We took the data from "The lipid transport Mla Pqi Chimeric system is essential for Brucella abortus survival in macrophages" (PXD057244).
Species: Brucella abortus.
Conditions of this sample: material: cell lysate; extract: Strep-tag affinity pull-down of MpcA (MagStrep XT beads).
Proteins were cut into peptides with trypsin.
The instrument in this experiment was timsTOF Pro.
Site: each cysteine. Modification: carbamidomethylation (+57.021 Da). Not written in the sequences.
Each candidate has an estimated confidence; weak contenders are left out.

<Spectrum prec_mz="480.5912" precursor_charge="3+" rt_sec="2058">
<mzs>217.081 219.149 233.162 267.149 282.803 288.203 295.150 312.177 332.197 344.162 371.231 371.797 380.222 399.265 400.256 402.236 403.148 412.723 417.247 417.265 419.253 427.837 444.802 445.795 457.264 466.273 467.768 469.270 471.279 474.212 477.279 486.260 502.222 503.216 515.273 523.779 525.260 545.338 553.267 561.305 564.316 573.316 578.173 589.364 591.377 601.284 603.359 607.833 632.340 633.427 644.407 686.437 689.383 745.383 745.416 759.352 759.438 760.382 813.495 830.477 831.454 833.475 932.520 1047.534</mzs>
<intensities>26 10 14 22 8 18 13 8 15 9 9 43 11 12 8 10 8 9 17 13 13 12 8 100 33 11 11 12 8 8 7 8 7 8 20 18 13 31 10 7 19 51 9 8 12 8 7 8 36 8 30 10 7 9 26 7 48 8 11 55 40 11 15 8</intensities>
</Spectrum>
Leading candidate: FFVDTADVKEIR 99%
Modified residues: none | Molecular formula: C66H102N16O20 | Backbone bonds with an ion: 9 of 11 | Neutral mass: 1438.752 Da | Order not shown by the fragments: I11-R12
Annotated peaks: 830.477 [y7], 573.316 [y10++], 759.438 [y6], 457.264 [y8-H2O++], 545.338 [y4], 644.407 [y5], 267.149 [a2], 515.273 [y9-NH3++], 564.316 [y10-H2O++], 523.779 [y9++], 288.203 [y2], 417.247 [y3], 380.222 [y6++], 466.273 [y8++], 371.231 [int(KEI)], 403.148 [int(DTAD)]